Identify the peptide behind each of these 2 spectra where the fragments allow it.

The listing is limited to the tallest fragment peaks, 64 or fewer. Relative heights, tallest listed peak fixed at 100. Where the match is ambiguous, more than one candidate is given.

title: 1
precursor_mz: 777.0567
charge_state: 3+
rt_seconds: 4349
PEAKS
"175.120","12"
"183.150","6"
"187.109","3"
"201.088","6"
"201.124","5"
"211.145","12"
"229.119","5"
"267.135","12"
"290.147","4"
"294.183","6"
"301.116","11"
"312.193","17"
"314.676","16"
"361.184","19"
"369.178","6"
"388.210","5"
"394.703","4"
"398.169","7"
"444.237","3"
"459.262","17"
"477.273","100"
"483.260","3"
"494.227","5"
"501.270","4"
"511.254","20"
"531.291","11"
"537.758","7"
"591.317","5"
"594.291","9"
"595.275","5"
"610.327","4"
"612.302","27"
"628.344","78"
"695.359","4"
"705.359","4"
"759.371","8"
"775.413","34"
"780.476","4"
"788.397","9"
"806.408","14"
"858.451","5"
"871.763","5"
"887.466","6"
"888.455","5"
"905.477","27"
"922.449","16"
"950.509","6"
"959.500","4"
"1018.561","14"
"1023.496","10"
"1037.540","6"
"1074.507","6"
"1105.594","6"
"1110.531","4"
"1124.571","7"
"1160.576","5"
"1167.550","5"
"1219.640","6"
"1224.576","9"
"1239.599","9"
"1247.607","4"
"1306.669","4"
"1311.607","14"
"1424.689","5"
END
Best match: no confident match
Measured neutral mass: 2328.148 Da

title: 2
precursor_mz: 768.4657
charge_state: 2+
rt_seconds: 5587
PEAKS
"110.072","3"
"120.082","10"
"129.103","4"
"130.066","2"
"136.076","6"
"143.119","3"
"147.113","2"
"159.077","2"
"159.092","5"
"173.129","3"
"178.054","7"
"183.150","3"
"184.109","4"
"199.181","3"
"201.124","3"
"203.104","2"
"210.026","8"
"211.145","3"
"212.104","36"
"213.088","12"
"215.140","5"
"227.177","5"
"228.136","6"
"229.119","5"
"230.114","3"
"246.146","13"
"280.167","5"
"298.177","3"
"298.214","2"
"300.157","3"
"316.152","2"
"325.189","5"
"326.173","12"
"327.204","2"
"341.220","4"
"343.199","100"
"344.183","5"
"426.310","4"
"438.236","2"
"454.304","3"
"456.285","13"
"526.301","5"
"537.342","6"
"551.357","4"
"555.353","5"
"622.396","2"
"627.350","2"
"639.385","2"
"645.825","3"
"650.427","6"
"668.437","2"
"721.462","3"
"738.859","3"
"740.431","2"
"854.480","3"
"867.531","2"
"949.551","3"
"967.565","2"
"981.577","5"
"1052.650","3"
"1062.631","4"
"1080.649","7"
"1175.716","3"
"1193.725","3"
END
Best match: LLAGVTIAQGGVLPNI
How sure: 99%
Measured neutral mass: 1534.917 Da
Fragment assignments: int. VT-28 = 173.129; int. LP-28 = 183.150; int. PN-28 = 184.109; a2 = 199.181; int. VT = 201.124; int. LP = 211.145; int. PN = 212.104; int. TI = 215.140; b2 = 227.177; y2-18 = 228.136; y2-17 = 229.119; y2 = 246.146; b3 = 298.214; y3-18 = 325.189; y3-17 = 326.173; int. GGVL = 327.204; int. LAGV = 341.220; y3 = 343.199; a5 = 426.310; b5 = 454.304; y4 = 456.285; b6-18 = 537.342; b6 = 555.353; b7-18 = 650.427; b7 = 668.437; b8-18 = 721.462; b9 = 867.531; b11 = 981.577; a12 = 1052.650; b12-18 = 1062.631; b12 = 1080.649; b13-18 = 1175.716; b13 = 1193.725

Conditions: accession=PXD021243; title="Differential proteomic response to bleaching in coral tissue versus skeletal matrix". The protein sample was treated with trypsin for digestion. Mass spectrometer Q Exactive, fragmentation HCD.